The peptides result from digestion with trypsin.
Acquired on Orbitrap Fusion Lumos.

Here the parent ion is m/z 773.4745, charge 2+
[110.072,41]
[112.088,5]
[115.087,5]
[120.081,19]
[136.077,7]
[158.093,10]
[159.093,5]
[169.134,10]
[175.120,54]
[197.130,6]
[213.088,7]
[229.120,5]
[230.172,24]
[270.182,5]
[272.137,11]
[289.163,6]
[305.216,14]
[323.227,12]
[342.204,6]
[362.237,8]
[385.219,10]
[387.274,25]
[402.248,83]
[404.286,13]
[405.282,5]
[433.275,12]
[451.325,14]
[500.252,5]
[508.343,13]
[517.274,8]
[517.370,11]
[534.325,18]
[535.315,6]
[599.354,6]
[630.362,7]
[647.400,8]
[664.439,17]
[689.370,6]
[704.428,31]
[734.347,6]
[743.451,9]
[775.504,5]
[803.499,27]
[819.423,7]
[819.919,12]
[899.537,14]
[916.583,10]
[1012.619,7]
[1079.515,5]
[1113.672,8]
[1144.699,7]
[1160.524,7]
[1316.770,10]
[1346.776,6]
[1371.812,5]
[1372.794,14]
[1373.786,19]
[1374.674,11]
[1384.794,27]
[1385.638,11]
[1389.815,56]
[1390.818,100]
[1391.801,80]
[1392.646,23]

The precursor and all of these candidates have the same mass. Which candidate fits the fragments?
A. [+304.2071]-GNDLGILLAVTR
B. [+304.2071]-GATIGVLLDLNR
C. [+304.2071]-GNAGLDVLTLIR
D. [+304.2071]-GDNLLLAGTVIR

Pick B, [+304.2071]-GATIGVLLDLNR.

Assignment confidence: secure
Fragment assignments:
y3 402.248
y1 175.120
b5 704.428
b6 803.499
b3 534.325
intact tag 305.216
y8 899.537
b2 433.275
y2-NH3 272.137
y1-NH3 158.093
y3-NH3 385.219
b7 916.583
y6 743.451
y4 517.274
b1 362.237
b4 647.400
y10 1113.672
y9 1012.619
b9 1144.699
y5 630.362
y2 289.163
LLD internal 342.204
a2 405.282
IGV internal 270.182
imm(R-NH3) 112.088
b11 1371.812
y4-NH3 500.252
a6 775.504